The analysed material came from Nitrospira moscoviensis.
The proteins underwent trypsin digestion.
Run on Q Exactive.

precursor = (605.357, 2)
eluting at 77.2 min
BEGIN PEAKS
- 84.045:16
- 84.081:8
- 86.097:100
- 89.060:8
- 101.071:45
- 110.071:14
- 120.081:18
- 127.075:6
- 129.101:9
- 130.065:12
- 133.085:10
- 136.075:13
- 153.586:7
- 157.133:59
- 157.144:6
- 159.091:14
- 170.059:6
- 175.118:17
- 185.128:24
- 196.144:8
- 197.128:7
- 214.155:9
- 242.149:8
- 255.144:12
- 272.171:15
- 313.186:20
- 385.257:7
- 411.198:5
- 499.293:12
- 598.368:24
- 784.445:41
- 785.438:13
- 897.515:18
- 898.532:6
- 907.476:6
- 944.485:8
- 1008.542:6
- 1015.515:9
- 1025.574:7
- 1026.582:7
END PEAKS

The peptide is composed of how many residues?
Residues: 10.

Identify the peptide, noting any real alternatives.
AIQLWVNLPR
Confidence in the match: confident

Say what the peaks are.
84.05: immonium Q-NH3, 86.10: immonium L/I, 101.07: immonium Q, 157.13: a2, 159.09: immonium W, 175.12: y1, 185.13: b2, 214.16: internal IQ-CO, 242.15: internal IQ, 255.14: y2-NH3, 272.17: y2, 313.19: b3, 385.26: y3, 499.29: y4, 598.37: y5, 784.45: y6, 897.52: y7, 1025.57: y8, 1026.58: y8 isotope

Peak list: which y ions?
y1, y2, y3, y4, y5, y6, y7 and y8.